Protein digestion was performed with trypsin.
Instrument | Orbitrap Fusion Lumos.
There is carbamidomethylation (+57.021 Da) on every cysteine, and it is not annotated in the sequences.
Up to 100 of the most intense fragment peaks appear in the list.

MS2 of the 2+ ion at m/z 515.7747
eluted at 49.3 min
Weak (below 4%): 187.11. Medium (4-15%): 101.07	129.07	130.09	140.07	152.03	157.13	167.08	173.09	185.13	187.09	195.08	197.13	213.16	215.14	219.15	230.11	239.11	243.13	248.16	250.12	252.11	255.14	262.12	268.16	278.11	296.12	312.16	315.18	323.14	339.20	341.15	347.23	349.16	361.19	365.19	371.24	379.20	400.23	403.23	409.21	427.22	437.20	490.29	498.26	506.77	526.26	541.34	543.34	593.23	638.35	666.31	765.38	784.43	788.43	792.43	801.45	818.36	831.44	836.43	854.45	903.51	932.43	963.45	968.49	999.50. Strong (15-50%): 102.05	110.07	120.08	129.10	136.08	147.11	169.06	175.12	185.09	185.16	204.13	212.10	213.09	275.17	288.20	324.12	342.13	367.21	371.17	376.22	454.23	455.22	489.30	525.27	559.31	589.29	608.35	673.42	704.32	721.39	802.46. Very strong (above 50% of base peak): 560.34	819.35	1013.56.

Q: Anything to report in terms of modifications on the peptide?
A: Nope.

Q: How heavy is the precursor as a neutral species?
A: M = (m/z − 1.00728) × 2 = 1029.535 Da.

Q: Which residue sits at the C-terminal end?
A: The residue is lysine (K).

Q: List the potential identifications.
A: QTEIPDVTK
ID confidence: very strong, 99%

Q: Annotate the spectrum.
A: y5+ at 559.31, y1-H2O+ at 129.10, y1+ at 147.11, b3-NH3+ at 342.13, b2-H2O+ at 212.10, b2-NH3+ at 213.09, imm. E at 102.05, b4-NH3+ at 455.22, b4-H2O+ at 454.23, b3-H2O+ at 341.15, y1-NH3+ at 130.09, b2+ at 230.11, b6-H2O+ at 666.31, y2+ at 248.16, precursor-H2O++ at 506.77, y3+ at 347.23, b7-H2O+ at 765.38

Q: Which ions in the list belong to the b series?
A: b2.

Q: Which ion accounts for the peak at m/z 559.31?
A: m/z 559.31, ion y5+, the last 5 residues (PDVTK), charge 1+.

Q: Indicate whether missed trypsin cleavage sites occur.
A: No, none.

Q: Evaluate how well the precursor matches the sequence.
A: From the calculated m/z, 515.7744, an error of +0.6 ppm follows.